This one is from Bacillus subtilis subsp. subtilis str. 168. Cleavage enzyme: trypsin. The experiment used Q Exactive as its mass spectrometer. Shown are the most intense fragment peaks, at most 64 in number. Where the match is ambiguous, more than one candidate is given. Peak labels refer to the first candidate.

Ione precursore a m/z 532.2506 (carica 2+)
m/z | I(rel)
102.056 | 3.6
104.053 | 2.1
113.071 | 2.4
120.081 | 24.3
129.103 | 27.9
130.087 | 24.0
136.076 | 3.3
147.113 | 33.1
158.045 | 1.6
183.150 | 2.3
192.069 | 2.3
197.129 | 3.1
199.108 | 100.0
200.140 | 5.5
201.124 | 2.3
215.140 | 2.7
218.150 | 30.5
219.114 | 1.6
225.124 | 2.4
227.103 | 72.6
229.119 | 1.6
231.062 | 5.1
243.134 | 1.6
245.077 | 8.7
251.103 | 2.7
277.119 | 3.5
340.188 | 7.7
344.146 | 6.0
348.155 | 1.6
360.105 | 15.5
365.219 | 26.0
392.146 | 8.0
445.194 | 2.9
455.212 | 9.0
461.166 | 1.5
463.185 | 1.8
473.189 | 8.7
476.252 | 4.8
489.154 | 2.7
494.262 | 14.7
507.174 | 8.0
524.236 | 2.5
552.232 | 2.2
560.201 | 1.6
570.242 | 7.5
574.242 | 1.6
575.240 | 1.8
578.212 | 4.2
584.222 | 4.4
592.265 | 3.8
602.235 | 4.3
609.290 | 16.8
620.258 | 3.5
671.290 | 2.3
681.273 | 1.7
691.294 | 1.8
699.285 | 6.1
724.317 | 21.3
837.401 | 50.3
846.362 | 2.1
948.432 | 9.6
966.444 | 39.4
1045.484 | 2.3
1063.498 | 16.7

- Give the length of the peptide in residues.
  9 amino acid residues.

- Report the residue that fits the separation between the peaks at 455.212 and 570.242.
  The gap is 115.030, which matches aspartate (D), residue mass 115.027.

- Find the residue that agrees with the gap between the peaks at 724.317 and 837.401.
  It works out to 113.084, which fits leucine or isoleucine (L/I) (residue mass 113.084).

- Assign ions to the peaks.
  * 147.113 = y1 +K
* 218.150 = y2 +A
* 365.219 = y3 +F
* 494.262 = y4 +E
* 609.290 = y5 +D
* 724.317 = y6 +D
* 837.401 = y7 +L
* 966.444 = y8 +E
* 227.103 = b2 +PE
* 340.188 = b3 +L
* 455.212 = b4 +D
* 570.242 = b5 +D
* 699.285 = b6 +E
* 129.103 = y1-H2O
* 130.087 = y1-NH3
* 200.140 = y2-H2O
* 201.124 = y2-NH3
* 476.252 = y4-H2O
* 592.265 = y5-NH3
* 948.432 = y8-H2O
* 552.232 = b5-H2O
* 681.273 = b6-H2O
* 199.108 = a2
* 671.290 = a6
* 1063.498 = p
* 215.140 = int EL-CO
* 219.114 = int FA
* 225.124 = int EL-H2O
* 229.119 = int LD
* 231.062 = int DD
* 243.134 = int EL
* 245.077 = int DE
* 277.119 = int EF
* 344.146 = int LDD
* 348.155 = int EFA
* 360.105 = int DDE
* 392.146 = int DEF
* 463.185 = int DEFA
* 473.189 = int ELDD
* 507.174 = int DDEF
* 102.056 = Imm-E
* 120.081 = Imm-F

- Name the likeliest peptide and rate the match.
  PELDDEFAK (prob. 99%)

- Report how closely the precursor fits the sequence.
  The theoretical value, m/z 532.2508, yields a relative error of -0.3 ppm.

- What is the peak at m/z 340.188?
  You are looking at b3 at m/z 340.188, which corresponds to the first 3 residues (PEL), charge 1+.